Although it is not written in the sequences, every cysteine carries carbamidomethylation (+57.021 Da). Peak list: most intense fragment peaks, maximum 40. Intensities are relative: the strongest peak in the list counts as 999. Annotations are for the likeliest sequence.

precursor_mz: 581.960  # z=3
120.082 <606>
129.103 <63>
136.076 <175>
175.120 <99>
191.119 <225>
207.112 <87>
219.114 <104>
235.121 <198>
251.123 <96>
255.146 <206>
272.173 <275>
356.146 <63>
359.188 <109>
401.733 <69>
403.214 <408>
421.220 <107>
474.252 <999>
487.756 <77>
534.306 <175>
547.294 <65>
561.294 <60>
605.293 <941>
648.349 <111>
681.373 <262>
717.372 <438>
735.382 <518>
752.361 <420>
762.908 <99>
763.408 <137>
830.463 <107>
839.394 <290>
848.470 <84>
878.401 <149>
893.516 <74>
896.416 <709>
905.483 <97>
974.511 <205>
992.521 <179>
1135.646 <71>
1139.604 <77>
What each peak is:
y1 175.120
y2 272.173
y3 403.214
y4 474.252
y5 605.293
y6 752.361
y7 839.394
y8 896.416
b2 235.121
b4 421.220
b5 534.306
b7 648.349
b8 735.382
b9 848.470
b10 905.483
b11 992.521
y2-NH3 255.146
y8-H2O 878.401
b8-H2O 717.372
b8-H2O^2 359.188
b9-H2O 830.463
b11-H2O 974.511
b11-H2O^2 487.756
b12-H2O^2 561.294
immonium F 120.082
Rank 1: PHSVIGGSLGSFMAMPR - fairly high, 90%
Elemental formula: C76H122N22O21S2; Monoisotopic mass: 1742.8596 Da; Share of listed intensity explained: 82%; Cleavages seen: 13 of 16; Protein match: Cyclin-dependent kinase 17 (CDK17, Q00537); Location: 73-89; Protein's organism: Homo sapiens; Precursor neutral mass: 1742.858 Da; Order not fixed by the main ion series: P1-H2, S3-V4

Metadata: The sample is from Homo sapiens. The digesting enzyme was trypsin. Method used for fragmentation: HCD.